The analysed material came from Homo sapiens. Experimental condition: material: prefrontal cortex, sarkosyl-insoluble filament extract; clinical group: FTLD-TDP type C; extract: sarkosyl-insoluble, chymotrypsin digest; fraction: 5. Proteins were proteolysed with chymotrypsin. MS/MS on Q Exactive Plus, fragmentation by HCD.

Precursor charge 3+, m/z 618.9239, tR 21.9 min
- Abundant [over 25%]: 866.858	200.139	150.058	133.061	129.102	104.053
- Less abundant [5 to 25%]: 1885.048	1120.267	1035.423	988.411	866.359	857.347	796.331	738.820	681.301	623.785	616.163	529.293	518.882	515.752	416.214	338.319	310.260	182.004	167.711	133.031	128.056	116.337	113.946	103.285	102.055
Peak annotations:
- 150.06: y(1) +M
- 200.14: b(2) +AK
- 416.21: b(4) +ES
- 529.29: b(5) +L
- 515.75: b(9)^2
- 623.79: b(11)^2 +ES
- 681.30: b(12)^2 +D
- 738.82: b(13)^2 +D
- 796.33: b(14)^2 +D
- 102.06: Imm-E
- 104.05: Imm-M
Plausible peptides:
* AKESLKEEDESDDDNM 0.99
PTMs: none
Elemental formula: C72H115N19O36S
Monoisotopic mass: 1853.7473 Da
Error: +1.4 ppm
Intensity explained: 41%
Cleavages seen: 9 of 15